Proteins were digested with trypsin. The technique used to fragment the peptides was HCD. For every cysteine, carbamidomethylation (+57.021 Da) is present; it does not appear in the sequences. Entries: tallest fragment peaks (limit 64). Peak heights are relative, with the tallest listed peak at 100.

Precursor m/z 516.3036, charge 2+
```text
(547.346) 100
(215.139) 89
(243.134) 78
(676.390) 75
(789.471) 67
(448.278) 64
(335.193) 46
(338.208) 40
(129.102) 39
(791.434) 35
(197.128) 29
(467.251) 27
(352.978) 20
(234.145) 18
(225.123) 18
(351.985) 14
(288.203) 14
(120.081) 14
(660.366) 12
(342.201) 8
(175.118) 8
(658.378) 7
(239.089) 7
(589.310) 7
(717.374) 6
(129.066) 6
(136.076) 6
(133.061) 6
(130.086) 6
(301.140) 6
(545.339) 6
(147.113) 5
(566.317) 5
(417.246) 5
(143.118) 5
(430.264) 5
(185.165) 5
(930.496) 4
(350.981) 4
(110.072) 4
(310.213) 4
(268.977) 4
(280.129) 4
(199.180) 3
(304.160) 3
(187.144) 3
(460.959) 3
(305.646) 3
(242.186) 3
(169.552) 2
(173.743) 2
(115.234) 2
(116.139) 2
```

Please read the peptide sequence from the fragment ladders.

Taking the precursor at m/z 516.3036 with its charge of 2+, we get a neutral mass of 1030.593 Da.

y-ion series, C-terminus onward, starting at 19.018 (water plus a proton):
y1 147.113: +128.095 = K
y2 234.145: +87.032 = S
y3 335.193: +101.048 = T
y4 448.278: +113.085 = L/I
y5 547.346: +99.068 = V
y6 676.390: +129.044 = a mass that would fit E
y7 789.471: +113.081 = L/I
The whole peptide (MH+) lies 242.13 above the last y ion, matching a mass that would fit E + L/I, or K + N

These steps get as far as <gap 242.13>L<gap 129.044>VLTSK, leaving the gaps open. Leu and Ile weigh the same, so both are written L.

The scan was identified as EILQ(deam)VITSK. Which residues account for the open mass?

242.13: EI, 242.127 by calculation
129.044: Q(deam), 129.043 by calculation
Peptide mass: 1030.591 Da (calculated).

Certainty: 99%
Labelled peaks: 129.102 [y1-H2O]; 130.086 [y1-NH3]; 147.113 [y1]; 215.139 [a2]; 225.123 [b2-H2O]; 234.145 [y2]; 243.134 [b2]; 335.193 [y3]; 338.208 [b3-H2O]; 342.201 [int(LQ(deam)V)]; 430.264 [y4-H2O]; 448.278 [y4]; 467.251 [b4-H2O]; 547.346 [y5]; 566.317 [b5-H2O]; 658.378 [y6-H2O]; 676.390 [y6]; 789.471 [y7]